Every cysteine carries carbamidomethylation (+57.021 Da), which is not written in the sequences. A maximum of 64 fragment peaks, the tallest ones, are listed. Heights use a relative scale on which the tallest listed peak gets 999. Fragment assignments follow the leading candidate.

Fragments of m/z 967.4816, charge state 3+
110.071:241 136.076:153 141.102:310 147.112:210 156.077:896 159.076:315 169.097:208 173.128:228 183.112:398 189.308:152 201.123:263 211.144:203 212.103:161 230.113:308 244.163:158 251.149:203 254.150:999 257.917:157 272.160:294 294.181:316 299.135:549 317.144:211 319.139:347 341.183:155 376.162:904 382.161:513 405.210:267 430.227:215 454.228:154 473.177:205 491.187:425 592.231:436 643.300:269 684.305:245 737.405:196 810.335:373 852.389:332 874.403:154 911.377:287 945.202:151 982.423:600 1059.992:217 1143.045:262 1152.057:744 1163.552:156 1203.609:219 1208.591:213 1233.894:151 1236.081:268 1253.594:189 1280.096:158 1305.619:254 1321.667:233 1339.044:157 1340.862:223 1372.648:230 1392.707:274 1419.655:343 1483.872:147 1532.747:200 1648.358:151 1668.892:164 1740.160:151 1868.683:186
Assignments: y1 +H 156.077, y2 +Y 319.139, y3 +G 376.162, y4 +N[+0.9840] 491.187, y5 +T 592.231, y7 +AF 810.335, y8 +T 911.377, y9 +A 982.423, y11 +LI 1208.591, y15 1532.747, y23 2+ 1152.057, y25 2+ +PA 1236.081, b2 +IS 201.123, b3 +A 272.160, b5 +AS 430.227, y4-H2O 473.177, y23-H2O 2+ 1143.045, b2-H2O 183.112, b3-H2O 254.150, a2 173.128, a3 244.163, int(PA-CO) 141.102, int(SA) 159.076, int(PA) 169.097, int(PL) 211.144, int(GGP) 212.103, int(SAA) 230.113, int(SAAS) 317.144, int(PAPST) 454.228, imm(H) 110.071, imm(Y) 136.076
Proposed peptide: ISAASPAPSTGFGHSLGGPLIATAFTN[+0.9840]GYH
Certainty: very likely
Runners-up: none
Mods: deamidation on N27; Molecular formula: C131H194N34O41; Calculated monoisotopic mass: 2899.4141 Da; Precursor error: +3.1 ppm; Explained intensity: 60%; Cleavages seen: 14 of 29; Protein match: RNA-binding protein Musashi homolog 1 (MSI1, O43347); Residues: 333-362; Taxon: Homo sapiens; Stretches of unproven order: I1-S2, A4-S5, P6-A7, P8-S15, L16-P19, A24-F25

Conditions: The sample under study is from Homo sapiens. Sample conditions: clinical group: histologically normal; time: adult; material: retina; extract: basic reversed-phase peptide fractionation; method: basic reversed-phase fractionation, LTQ Orbitrap Elite; fraction: 03. Which fragmentation method? HCD.